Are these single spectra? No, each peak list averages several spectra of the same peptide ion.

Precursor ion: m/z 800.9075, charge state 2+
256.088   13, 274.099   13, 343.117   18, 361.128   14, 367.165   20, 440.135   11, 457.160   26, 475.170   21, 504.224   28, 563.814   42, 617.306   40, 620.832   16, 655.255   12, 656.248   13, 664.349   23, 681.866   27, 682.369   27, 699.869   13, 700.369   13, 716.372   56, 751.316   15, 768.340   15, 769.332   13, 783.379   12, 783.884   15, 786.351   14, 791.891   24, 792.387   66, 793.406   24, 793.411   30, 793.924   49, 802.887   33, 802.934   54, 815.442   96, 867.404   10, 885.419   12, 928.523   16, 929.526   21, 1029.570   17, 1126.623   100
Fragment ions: 256.09 b3-H2O+; 274.10 b3+; 343.12 b4-H2O+; 361.13 b4+; 367.17 y4+; 457.16 b5-H2O+; 475.17 b5+; 504.22 y5+; 563.81 y11++; 617.31 y6+; 620.83 y12++; 655.26 b7-H2O+; 656.25 b7-NH3+; 664.35 y13++; 699.87 y14++; 700.37 y14++ 13C; 716.37 y7+; 768.34 b8-H2O+; 769.33 b8-H2O+ 13C; 786.35 b8+; 791.89 parent-H2O++; 792.39 parent-NH3++; 815.44 y8+; 867.40 b9-H2O+; 885.42 b9+; 928.52 y9+; 1029.57 y10+; 1126.62 y11+
Peptide call: DSASNPTIVVLHGGPH 99%
Formula: C69H109N21O23; Calculated monoisotopic mass: 1599.8005 Da; Matched intensity: 71%; Cleavages seen: 11 of 15; Residues whose order the peaks leave open: D1-S2, G13-H16

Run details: The biological source of the sample is Zea mays. Fragmented using CID.